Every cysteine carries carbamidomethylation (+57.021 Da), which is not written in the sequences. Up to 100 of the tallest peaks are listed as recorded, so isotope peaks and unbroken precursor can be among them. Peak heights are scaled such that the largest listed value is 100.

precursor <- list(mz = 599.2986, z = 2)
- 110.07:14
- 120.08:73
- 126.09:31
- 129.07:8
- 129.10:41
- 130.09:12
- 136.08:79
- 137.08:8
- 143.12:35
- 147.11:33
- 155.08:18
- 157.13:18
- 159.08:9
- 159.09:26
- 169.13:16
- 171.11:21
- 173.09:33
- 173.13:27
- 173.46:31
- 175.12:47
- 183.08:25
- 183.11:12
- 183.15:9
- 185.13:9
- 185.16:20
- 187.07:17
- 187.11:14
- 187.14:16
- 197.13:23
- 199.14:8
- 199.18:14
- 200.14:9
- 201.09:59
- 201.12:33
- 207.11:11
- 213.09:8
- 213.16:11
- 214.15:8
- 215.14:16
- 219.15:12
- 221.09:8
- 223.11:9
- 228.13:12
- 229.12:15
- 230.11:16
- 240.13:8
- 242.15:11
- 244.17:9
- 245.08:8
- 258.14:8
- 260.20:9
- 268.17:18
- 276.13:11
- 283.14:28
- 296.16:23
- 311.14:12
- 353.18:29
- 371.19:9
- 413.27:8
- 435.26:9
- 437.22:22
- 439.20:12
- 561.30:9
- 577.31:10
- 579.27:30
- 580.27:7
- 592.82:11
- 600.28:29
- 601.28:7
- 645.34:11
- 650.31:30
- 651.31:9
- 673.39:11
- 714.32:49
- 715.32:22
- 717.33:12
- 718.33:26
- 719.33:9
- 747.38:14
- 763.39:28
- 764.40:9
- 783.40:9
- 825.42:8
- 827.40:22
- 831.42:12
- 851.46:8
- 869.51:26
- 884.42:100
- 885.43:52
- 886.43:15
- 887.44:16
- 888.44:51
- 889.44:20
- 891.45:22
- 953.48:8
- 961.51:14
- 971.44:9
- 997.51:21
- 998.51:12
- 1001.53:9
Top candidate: EAIGLNYFDR, almost certain, 99%
Theoretical neutral mass: 1196.5826 Da
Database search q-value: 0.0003
Neutral mass: 1196.583 Da
Fragment assignments:
120.08  immonium F
136.08  immonium Y
137.08  immonium Y M+1
173.09  a2
175.12  y1
183.08  b2-H2O
201.09  b2
242.15  internal AIG
296.16  b3-H2O
353.18  b4-H2O
371.19  b4
437.22  y3
714.32  y5
715.32  y5 M+1
827.40  y6
884.42  y7
885.43  y7 M+1
886.43  y7 M+2
887.44  y7 M+3
997.51  y8
998.51  y8 M+1

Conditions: Protein cleavage by trypsin. Spectra from Orbitrap Fusion, fragmentation method HCD.